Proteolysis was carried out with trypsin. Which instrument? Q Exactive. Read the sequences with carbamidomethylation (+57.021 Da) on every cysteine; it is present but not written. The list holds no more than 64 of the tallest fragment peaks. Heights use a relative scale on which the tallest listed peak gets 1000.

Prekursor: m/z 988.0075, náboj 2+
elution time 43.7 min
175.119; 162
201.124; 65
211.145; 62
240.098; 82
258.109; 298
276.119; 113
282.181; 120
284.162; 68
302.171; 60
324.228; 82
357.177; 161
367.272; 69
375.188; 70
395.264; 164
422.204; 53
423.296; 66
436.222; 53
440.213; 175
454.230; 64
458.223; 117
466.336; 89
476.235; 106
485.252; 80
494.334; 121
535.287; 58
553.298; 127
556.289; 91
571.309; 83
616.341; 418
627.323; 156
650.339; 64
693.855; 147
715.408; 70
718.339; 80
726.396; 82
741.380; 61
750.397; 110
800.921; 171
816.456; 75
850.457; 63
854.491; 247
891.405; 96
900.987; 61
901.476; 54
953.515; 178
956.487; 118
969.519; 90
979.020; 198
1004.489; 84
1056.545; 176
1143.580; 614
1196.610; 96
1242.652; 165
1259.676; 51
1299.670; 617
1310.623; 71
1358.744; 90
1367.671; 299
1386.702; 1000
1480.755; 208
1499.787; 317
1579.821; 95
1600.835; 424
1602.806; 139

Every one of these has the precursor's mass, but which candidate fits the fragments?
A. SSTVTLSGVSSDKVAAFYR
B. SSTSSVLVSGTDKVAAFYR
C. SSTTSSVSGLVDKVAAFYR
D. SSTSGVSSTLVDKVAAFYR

The answer is A, SSTVTLSGVSSDKVAAFYR. The matched b and y ions number 23 for A, 10 for B, 10 for C and 10 for D.

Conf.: 0.99
Assigned peaks: 175.119 (y1 +R), 485.252 (y3 +FY), 556.289 (y4 +A), 627.323 (y5 +A), 726.396 (y6 +V), 854.491 (y7 +K), 969.519 (y8 +D), 1056.545 (y9 +S), 1143.580 (y10 +S), 1242.652 (y11 +V), 1299.670 (y12 +G), 650.339 (y12^2), 1386.702 (y13 +S), 693.855 (y13^2), 1499.787 (y14 +L), 750.397 (y14^2), 1600.835 (y15 +T), 800.921 (y15^2), 850.457 (y16^2 +V), 900.987 (y17^2 +T), 276.119 (b3 +SST), 375.188 (b4 +V), 476.235 (b5 +T), 258.109 (b3-18), 357.177 (b4-18), 458.223 (b5-18), 571.309 (b6-18), 201.124 (TV internal), 284.162 (TVT-18 internal), 302.171 (TVT internal)